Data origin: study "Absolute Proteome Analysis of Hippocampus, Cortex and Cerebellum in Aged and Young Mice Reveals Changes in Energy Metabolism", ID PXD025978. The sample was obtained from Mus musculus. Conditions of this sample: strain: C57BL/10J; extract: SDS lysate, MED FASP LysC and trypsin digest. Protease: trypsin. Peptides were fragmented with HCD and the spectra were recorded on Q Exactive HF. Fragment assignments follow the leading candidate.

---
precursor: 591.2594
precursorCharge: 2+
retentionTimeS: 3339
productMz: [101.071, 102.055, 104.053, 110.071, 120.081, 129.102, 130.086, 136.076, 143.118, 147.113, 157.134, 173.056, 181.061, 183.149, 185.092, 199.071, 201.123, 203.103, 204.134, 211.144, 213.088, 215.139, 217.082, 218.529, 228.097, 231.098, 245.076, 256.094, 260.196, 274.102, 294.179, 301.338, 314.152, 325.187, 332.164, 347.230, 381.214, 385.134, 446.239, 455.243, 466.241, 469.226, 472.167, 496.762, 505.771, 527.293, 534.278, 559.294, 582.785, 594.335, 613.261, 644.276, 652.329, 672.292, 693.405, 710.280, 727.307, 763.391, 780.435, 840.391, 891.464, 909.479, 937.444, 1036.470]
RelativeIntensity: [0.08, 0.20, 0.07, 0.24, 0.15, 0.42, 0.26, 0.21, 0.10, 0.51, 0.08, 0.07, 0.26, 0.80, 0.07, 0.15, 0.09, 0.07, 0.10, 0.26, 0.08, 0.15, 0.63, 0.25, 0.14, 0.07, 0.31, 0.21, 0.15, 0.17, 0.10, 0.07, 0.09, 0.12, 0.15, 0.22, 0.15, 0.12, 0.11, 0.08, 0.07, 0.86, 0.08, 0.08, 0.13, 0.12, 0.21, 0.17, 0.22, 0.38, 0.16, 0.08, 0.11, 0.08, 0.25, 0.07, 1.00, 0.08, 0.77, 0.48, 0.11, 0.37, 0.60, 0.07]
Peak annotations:
147.113: y1 +K
294.179: y2 +F
381.214: y3 +S
613.261: y5 +CE
727.307: y6 +N
840.391: y7 +I
937.444: y8 +P
469.226: y8++
245.076: b2 +DE
129.102: y1-H2O
130.086: y1-NH3
710.280: y6-NH3
217.082: a2
325.187: int(PIN)
102.055: immonium E
120.081: immonium F
Call: DEPINCESFK
How sure: 0.99
Modified residues: none
Formula: C50H76N12O19S
Theoretical neutral mass: 1180.5070 Da
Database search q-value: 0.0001